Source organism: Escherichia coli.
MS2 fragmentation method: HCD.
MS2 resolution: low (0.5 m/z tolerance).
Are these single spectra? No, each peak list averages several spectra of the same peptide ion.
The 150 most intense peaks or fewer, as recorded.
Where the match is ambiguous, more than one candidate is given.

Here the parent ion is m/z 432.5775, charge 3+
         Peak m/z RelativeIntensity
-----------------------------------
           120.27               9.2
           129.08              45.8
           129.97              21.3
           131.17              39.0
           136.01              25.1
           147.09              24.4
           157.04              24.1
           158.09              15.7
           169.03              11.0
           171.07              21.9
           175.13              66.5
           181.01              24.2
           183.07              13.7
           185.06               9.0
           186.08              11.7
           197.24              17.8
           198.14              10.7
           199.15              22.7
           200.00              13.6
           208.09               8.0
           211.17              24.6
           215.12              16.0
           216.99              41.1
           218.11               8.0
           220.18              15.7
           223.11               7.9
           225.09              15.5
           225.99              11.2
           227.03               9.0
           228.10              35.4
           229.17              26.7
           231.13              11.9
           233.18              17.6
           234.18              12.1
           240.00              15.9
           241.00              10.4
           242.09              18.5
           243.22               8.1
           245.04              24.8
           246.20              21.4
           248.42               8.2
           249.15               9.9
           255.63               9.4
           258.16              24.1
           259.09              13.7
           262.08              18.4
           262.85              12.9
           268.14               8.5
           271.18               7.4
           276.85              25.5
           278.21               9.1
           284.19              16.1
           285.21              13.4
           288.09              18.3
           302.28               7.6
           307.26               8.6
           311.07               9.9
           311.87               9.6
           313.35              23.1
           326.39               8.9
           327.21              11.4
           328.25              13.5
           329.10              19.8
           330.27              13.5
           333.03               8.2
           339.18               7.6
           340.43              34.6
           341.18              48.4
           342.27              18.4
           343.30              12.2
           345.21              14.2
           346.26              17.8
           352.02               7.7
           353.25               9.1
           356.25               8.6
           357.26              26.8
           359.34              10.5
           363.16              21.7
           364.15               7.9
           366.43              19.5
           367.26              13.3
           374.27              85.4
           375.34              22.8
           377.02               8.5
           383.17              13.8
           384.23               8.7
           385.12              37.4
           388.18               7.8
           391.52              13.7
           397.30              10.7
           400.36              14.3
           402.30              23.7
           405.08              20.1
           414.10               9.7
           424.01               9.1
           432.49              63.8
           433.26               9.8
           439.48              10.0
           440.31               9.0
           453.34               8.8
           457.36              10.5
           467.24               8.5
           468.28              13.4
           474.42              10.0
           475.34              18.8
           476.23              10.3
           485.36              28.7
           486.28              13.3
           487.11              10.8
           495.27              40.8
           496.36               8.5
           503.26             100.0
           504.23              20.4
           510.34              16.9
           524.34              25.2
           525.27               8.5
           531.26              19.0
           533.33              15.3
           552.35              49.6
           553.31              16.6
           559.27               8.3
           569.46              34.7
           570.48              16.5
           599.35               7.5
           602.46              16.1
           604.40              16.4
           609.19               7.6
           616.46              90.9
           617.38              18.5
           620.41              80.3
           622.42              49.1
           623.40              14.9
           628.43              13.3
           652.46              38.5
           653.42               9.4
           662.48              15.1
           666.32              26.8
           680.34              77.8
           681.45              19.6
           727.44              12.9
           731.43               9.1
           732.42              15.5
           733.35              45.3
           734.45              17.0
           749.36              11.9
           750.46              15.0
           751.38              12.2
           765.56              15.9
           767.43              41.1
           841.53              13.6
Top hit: ARLPGGQLEQAR
Confidence in the match: 99%
PTMs: none | Formula: C54H94N20O17 | Theoretical neutral mass: 1294.7106 Da | Matched intensity: 26% | Backbone bonds with an ion: 8 of 11 | Protein match: Magnesium transport protein CorA (corA, P0ABI4) | Position in protein: 206-217 | Residues the ladder does not order: A1-L3, P4-G5
Explained peaks: 175.13 -> y1, 246.20 -> y2, 374.27 -> y3, 503.26 -> y4, 616.46 -> y5, 341.18 -> b3, 495.27 -> b5, 552.35 -> b6, 276.85 -> b6^2, 680.34 -> b7, 397.30 -> b8^2, 599.35 -> y5-NH3, 388.18 -> b8-H2O^2, 228.10 -> b2 or y2-H2O, 375.34 -> y3 isotope, 496.36 -> b5 isotope, 504.23 -> y4 isotope, 553.31 -> b6 isotope, 617.38 -> y5 isotope, 681.45 -> b7 isotope